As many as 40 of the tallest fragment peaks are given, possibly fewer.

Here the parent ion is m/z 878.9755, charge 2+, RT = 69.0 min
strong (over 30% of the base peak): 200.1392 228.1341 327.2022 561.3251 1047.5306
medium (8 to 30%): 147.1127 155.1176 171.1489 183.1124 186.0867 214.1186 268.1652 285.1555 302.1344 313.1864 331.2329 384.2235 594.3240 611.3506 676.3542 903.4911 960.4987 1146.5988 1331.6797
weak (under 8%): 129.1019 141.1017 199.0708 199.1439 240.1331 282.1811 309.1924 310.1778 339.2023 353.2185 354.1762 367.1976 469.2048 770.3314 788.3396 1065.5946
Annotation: y(1) 147.1127; y(3) 331.2329; y(5) 561.3251; y(6) 676.3542; y(10) 960.4987; y(11) 1047.5306; y(12) 1146.5988; y(14) 1331.6797; b(2) 228.1341; b(3) 327.2022; b(6) 611.3506; y(1)-H2O 129.1019; b(3)-H2O 309.1924; b(3)-NH3 310.1778; b(6)-NH3 594.3240; a(2) 200.1392; internal VV-CO 171.1489; internal NA 186.0867; internal VV 199.1439; internal VN 214.1186; internal VNA 285.1555; internal TEA 302.1344; internal VVN 313.1864; internal VVNA 384.2235
What it could be:
* NIVVNAVSGGAVDTEALK, probability 0.99
Modifications: none
Calculated monoisotopic mass: 1755.9367 Da
Precursor mass error: -0.1 ppm
Intensity explained: 83%
Bond coverage: 10 of 17
From protein: Enoyl-[acyl-carrier-protein] reductase [NADPH] (fabL, A0A0B6AY38)
Organism: Priestia megaterium
Measured neutral mass: 1755.936 Da

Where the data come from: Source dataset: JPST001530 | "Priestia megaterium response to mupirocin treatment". Sample species: Priestia megaterium NBRC 15308 = ATCC 14581. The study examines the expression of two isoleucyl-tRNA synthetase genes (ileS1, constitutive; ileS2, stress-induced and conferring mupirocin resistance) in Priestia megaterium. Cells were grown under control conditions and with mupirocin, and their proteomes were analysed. Sample conditions: strain: NBRC 15308 (ATCC 14581). Protein cleavage by trypsin. The measurements were made on Q Exactive.